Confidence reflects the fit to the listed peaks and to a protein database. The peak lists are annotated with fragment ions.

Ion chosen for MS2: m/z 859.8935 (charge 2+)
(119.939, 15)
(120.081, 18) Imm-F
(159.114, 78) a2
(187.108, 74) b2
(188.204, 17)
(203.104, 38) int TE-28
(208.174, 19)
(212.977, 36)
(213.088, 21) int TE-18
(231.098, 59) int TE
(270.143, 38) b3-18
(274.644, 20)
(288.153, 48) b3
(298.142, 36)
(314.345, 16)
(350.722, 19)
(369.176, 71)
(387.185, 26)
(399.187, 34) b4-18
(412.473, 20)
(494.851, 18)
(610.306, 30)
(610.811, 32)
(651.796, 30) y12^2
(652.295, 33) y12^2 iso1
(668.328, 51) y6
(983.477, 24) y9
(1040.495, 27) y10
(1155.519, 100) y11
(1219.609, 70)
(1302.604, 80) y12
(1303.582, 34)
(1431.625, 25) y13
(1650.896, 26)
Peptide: SVTEFN(deam)GDTVTSTMTK
P(correct): 0.90
Calculated monoisotopic mass: 1717.7716 Da
Intensity explained: 61%
Backbone bonds with an ion: 7 of 15
Protein's organism: Bos taurus
Order not fixed by the main ion series: S1-V2, D8-V10, T11-K16

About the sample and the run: The biological material was derived from Bos taurus. Experimental condition: strain: German Holstein; material: kidney cortex and medulla; medium: total mixed ration, 15% crude protein. Digestion was done with trypsin. MS instrument: Q Exactive HF.